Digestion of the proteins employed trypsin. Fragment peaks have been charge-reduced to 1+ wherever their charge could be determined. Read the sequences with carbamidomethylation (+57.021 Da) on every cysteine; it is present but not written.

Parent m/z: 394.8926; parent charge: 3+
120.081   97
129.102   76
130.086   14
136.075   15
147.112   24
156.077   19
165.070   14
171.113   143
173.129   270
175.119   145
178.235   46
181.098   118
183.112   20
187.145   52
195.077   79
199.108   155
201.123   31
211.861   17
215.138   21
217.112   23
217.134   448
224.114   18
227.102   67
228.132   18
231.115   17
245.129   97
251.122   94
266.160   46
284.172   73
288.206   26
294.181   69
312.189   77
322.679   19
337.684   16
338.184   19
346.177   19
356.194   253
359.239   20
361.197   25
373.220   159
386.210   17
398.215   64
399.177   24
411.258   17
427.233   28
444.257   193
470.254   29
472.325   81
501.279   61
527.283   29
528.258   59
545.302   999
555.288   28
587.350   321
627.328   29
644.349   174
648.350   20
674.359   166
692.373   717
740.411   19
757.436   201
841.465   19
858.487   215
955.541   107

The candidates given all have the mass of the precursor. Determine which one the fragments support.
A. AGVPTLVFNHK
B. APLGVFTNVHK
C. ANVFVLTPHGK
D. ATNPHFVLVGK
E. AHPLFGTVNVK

Answer: A

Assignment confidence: 99%
Assignments: 147.112 y1+; 284.172 y2+; 398.215 y3+; 644.349 y5+; 322.679 y5++; 757.436 y6+; 858.487 y7+; 955.541 y8+; 228.132 b3+; 129.102 y1-H2O+; 130.086 y1-NH3+; 266.160 y2-H2O+; 528.258 y4-NH3+; 627.328 y5-NH3+; 740.411 y6-NH3+; 841.465 y7-NH3+; 120.081 immonium F